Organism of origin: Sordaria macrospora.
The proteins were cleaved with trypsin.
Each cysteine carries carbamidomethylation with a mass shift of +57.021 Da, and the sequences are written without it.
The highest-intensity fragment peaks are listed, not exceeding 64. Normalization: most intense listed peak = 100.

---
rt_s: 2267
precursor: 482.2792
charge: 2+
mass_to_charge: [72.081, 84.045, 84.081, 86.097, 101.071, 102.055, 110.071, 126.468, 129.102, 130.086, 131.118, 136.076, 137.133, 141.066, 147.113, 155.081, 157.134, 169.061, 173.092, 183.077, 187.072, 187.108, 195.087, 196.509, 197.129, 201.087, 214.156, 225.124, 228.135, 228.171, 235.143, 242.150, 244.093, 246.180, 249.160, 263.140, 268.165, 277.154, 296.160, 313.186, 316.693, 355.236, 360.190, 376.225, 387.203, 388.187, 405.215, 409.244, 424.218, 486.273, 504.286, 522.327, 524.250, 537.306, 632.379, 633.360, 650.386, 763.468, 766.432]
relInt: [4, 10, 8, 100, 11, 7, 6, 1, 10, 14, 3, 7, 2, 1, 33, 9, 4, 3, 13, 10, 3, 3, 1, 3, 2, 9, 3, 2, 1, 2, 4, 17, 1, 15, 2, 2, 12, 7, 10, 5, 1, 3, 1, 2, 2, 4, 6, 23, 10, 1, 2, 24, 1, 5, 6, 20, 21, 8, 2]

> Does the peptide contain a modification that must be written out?
No, nothing to report.

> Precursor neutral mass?
The m/z less the proton mass (1.00728), all multiplied by 2, is 962.544 Da.

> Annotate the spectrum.
y1 +K = 147.113; y2 +V = 246.180; y3 +Y = 409.244; y4 +I = 522.327; y5 +Q = 650.386; y6 +I = 763.468; b2 +EA = 201.087; y1-H2O = 129.102; y1-NH3 = 130.086; y2-H2O = 228.171; y5-NH3 = 633.360; b2-H2O = 183.077; b3-H2O = 296.160; b4-H2O = 424.218; b5-H2O = 537.306; a1 = 102.055; a2 = 173.092; int. IQ-CO = 214.156; int. YV-CO = 235.143; int. IQ = 242.150; int. IY-CO = 249.160; int. YV = 263.140; int. IY = 277.154; int. AIQ = 313.186; int. IQI = 355.236; int. IYV = 376.225; int. QIY = 405.215; V immonium = 72.081; E-H2O immonium = 84.045; K-NH3 immonium = 84.081; L/I immonium = 86.097; Q immonium = 101.071; Y immonium = 136.076

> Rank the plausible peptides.
EAIQIYVK
P(correct): 99%

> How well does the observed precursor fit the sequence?
Calc. m/z 482.2791, error +0.2 ppm.

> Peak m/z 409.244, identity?
The peak at m/z 409.244 is the ion y3, which here means the last 3 residues (YVK), charge 1+.

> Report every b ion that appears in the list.
b2.

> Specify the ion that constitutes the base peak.
What appears at m/z 86.097 is L/I immonium, namely the immonium ion of leucine or isoleucine.